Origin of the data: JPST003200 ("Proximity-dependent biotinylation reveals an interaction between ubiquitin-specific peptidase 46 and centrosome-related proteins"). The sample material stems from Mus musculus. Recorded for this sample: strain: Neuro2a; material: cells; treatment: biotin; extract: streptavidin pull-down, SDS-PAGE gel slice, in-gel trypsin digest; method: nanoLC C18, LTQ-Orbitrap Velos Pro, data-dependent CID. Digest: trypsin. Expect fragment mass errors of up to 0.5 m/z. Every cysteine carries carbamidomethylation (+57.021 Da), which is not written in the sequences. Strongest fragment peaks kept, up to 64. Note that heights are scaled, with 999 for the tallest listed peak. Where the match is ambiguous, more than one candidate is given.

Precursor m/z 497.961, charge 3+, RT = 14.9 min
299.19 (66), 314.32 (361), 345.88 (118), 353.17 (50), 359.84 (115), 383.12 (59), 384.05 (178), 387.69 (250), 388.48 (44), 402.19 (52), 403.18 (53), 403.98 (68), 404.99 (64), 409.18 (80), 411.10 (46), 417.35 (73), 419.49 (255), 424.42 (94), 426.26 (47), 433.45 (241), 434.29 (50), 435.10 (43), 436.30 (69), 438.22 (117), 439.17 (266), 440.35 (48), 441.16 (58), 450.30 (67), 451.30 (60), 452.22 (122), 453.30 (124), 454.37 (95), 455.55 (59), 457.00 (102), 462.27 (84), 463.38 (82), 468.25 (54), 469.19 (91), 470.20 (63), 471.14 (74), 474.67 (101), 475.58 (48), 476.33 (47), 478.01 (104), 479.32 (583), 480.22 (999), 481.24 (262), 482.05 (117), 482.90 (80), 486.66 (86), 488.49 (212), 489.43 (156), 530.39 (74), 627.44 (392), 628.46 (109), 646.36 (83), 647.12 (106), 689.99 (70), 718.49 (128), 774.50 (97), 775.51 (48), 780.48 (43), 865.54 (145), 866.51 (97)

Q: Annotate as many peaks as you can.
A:
417.35,y3 +ELR
530.39,y4 +L
627.44,y5 +P
314.32,y5^2
774.50,y6 +F
387.69,y6^2
646.36,y10^2
689.99,y11^2 +S
718.49,b6
359.84,b6^2
865.54,b7 +F
433.45,b7^2
424.42,b7-H2O^2
628.46,y5 13C
775.51,y6 13C
866.51,b7 13C

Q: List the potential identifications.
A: {"LSYRVVFPLELR": "firm"}

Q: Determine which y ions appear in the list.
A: y3, y4, y5, y6, y10 and y11.

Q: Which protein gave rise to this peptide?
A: Ubiquitin carboxyl-terminal hydrolase 12 (Usp12, Q9D9M2), residues 274 to 285 (shared; other genes: 1).

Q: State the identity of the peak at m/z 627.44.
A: m/z 627.44 is labelled y5, which refers to the last 5 residues (PLELR), charge 1+.